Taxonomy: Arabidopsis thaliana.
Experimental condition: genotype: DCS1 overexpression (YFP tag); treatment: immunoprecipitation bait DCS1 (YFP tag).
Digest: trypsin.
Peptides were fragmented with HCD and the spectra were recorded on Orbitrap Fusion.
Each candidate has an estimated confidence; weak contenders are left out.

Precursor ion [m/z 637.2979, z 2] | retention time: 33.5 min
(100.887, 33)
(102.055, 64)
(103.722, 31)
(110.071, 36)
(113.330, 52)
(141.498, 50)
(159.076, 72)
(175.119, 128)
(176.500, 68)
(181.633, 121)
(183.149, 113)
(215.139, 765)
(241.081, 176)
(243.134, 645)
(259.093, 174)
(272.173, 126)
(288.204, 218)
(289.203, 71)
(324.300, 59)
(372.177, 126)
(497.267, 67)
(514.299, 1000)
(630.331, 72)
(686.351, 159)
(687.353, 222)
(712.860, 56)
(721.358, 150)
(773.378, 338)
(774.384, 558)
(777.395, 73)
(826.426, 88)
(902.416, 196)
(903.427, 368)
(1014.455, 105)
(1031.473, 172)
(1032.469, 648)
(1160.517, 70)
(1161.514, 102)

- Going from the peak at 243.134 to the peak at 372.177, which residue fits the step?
  The gap comes to 129.043. The residue that fits is glutamate (E), residue mass 129.043.

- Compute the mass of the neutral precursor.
  From (m/z − 1.00728) × 2 we get 1272.581 Da.

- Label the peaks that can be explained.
  imm E = 102.06, y(1) = 175.12, a(2) = 215.14, EE-H2O internal = 241.08, b(2) = 243.13, EE internal = 259.09, y(2) = 288.20, b(3) = 372.18, y(4)-NH3 = 497.27, y(4) = 514.30, y(6) = 686.35, y(7) = 773.38, y(8) = 902.42, y(9) = 1031.47, y(10) = 1160.52

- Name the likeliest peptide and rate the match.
  1. LEEESGDPELR (99%)

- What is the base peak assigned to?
  Identity of m/z 514.299: y(4) - the last 4 residues (PELR), charge 1+.